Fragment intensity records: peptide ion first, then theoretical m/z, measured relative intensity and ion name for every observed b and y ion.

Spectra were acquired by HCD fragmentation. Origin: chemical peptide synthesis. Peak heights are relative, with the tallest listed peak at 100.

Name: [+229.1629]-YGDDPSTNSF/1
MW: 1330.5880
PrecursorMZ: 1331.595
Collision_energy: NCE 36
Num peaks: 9
393.234 13 b1
450.255 7 b2
565.282 48 b3
652.294 2 y6
680.309 100 b4
777.362 3 b5
864.394 3 b6
965.441 1 b7
1079.484 2 b8

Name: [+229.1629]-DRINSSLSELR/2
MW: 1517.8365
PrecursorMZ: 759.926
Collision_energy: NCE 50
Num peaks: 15
175.119 100 y1
288.203 47 y2
345.197 30 b1
417.246 3 y3
451.748 8 b6++
501.298 7 b2
504.278 4 y4
508.290 2 b7++
614.382 3 b3
617.362 4 y5
728.425 4 b4
791.426 3 y7
815.457 3 b5
902.489 4 b6
905.469 4 y8

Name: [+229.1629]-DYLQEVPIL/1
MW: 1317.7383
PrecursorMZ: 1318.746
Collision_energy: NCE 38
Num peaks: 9
245.186 1 y2
342.239 3 y3
345.197 51 b1
508.260 61 b2
621.345 60 b3
749.403 88 b4
878.446 100 b5
977.514 11 b6
1074.567 1 b7

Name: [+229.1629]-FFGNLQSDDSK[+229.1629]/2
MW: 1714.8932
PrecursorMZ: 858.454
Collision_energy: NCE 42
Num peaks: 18
376.276 33 y1
377.239 100 b1
463.308 87 y2
524.307 25 b2
578.335 23 y3
581.328 20 b3
693.362 6 y4
695.371 40 b4
808.456 9 b5
908.452 5 y6
936.514 5 b6
1021.536 2 y7
1023.546 1 b7
1135.579 1 y8
1138.573 3 b8
1192.601 3 y9
1253.600 3 b9
1339.669 1 y10

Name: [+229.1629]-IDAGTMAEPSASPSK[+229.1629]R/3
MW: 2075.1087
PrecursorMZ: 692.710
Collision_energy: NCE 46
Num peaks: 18
175.119 86 y1
343.254 43 b1
402.250 12 y5++
458.281 75 b2
529.318 22 b3
529.811 14 y8++
532.377 6 y2
586.340 55 b4
687.387 100 b5
716.462 15 y4
774.406 8 y13++
803.494 11 y5
818.428 37 b6
874.531 8 y6
889.465 17 b7
961.563 10 y7
1018.508 17 b8
1058.616 34 y8

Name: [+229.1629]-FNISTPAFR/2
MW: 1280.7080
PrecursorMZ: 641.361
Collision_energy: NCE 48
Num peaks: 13
175.119 100 y1
322.187 10 y2
377.239 42 b1
393.224 3 y3
490.277 27 y4
491.282 98 b2
591.325 3 y5
604.366 21 b3
678.357 6 y6
691.398 22 b4
791.441 2 y7
792.445 11 b5
905.484 4 y8

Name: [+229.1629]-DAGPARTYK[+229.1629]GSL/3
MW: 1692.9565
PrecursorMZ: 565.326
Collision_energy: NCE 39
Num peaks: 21
132.102 12 y1
219.134 9 y2
276.155 2 y3
345.197 77 b1
399.227 24 b6++
416.234 24 b2
449.266 1 y6++
449.751 5 b7++
473.256 97 b3
531.282 3 b8++
562.835 1 y8++
570.308 4 b4
611.361 6 y9++
633.413 21 y4
639.872 11 y10++
641.346 21 b5
675.391 100 y11++
738.422 3 b10++
796.477 15 y5
897.524 17 y6
1061.558 4 b8

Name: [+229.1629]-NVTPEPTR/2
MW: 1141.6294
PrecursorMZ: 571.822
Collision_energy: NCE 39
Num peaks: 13
175.119 56 y1
276.167 2 y2
344.213 47 b1
373.219 100 y3
443.282 41 b2
502.262 1 y4
544.329 68 b3
599.315 25 y5
641.382 1 b4
700.362 15 y6
770.425 69 b5
799.431 13 y7
968.525 7 b7

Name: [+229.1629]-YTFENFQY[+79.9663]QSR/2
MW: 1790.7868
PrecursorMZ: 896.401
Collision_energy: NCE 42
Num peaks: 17
175.119 81 y1
262.151 33 y2
390.210 14 y3
393.234 100 b1
494.281 64 b2
633.239 15 y4
641.350 42 b3
761.298 6 y5
770.392 56 b4
884.435 64 b5
908.366 11 y6
1022.409 12 y7
1031.504 18 b6
1151.452 4 y8
1159.562 8 b7
1298.520 6 y9
1399.568 7 y10

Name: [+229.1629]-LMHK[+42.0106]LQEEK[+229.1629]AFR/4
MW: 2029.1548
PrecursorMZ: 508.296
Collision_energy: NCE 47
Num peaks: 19
175.119 29 y1
306.180 1 b3++
322.187 4 y2
343.254 100 b1
375.745 7 y4++
391.233 8 b4++
393.224 6 y3
440.266 7 y5++
447.775 2 b5++
474.295 89 b2
504.787 5 y6++
568.817 8 y7++
611.354 25 b3
625.359 11 y8++
710.411 3 y9++
750.482 1 y4
781.459 2 b4
879.525 2 y5
1008.568 1 y6

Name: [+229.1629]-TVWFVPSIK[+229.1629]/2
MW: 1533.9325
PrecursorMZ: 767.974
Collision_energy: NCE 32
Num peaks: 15
331.218 29 b1
376.276 24 y1
430.286 43 b2
489.360 5 y2
576.392 4 y3
616.366 25 b3
673.445 100 y4
763.434 36 b4
772.513 20 y5
862.502 36 b5
919.581 11 y6
1046.587 2 b7
1105.661 12 y7
1159.671 1 b8
1204.729 4 y8

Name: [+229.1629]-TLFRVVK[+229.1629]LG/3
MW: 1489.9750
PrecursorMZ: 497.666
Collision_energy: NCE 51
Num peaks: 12
189.123 3 y2
331.218 83 b1
374.239 15 b4++
423.774 2 b5++
444.302 100 b2
473.308 4 b6++
546.381 26 y3
591.370 37 b3
645.450 14 y4
744.518 7 y5
747.471 3 b4
945.608 4 b6